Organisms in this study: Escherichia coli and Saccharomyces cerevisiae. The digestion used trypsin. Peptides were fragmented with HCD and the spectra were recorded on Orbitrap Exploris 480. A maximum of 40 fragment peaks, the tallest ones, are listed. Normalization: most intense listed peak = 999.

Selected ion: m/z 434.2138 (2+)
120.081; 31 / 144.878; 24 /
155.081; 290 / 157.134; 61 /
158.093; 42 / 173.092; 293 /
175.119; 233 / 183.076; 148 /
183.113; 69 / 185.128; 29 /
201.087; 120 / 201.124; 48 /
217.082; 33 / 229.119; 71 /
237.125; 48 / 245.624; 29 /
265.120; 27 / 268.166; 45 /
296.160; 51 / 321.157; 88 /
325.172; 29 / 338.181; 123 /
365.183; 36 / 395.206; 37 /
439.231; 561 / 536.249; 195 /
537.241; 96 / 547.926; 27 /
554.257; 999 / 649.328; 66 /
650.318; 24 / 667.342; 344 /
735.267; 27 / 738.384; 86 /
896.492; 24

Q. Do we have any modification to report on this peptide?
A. No, there is none to report.

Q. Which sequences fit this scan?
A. EALDTYR (firm)

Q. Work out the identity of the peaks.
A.
mz,ion
175.119,y1
338.181,y2
439.231,y3
554.257,y4
667.342,y5
738.384,y6
201.087,b2
158.093,y1-17
321.157,y2-17
536.249,y4-18
649.328,y5-18
650.318,y5-17
325.172,y5-18^2+
183.076,b2-18
296.160,b3-18
173.092,a2
157.134,int(AL-28)
185.128,int(AL)
201.124,int(LD-28)
217.082,int(DT)
229.119,int(LD)
237.125,int(TY-28)
265.120,int(TY)